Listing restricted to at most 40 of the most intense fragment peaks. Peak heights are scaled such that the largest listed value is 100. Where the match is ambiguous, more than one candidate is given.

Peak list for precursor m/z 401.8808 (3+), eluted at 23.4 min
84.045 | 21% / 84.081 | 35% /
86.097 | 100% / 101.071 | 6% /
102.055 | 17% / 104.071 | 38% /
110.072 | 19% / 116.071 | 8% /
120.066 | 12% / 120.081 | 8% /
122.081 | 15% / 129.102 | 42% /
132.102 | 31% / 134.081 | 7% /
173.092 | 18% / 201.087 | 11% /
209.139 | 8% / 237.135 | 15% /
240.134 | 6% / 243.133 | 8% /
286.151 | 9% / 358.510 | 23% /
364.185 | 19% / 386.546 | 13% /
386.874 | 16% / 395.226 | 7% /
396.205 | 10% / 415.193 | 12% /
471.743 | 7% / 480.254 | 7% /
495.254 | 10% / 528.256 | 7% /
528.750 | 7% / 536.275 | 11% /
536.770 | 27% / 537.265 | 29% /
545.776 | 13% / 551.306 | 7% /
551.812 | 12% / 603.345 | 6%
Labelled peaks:
imm(L/I)	86.097
imm(K-NH3)	84.081
y1	132.102
b8^2+	536.770
imm(E-H2O)	84.045
imm(E)	102.055
b3	415.193
p-NH3^3+	396.205
b2	286.151
y6^2+	395.226
b8-NH3^2+	528.256
imm(Q)	101.071
Peptide call: REEQKRMNL
Confidence in the match: 0.90
Chemical formula: C48H86N18O16S | Mass error: +1.3 ppm | Bond coverage: 3 of 8 | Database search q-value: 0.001 | From protein: Serine protease FAM111B (FAM111B, Q6SJ93) | Protein positions: 417-425 | Measured neutral mass: 1202.621 Da | Order not fixed by the main ion series: R1-E2, Q4-N8

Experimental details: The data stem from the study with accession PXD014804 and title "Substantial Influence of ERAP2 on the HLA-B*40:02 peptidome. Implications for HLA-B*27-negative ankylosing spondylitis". The sample was prepared from Homo sapiens. Recorded for this sample: strain: HMy2.C1R transfected with HLA-B*40:02; material: B lymphoblastoid cells; extract: HLA class I-bound peptides (W6/32 immunoaffinity, acid elution). Sample preparation did not include digestion with a protease. Mass spectrometer Q Exactive, fragmentation HCD.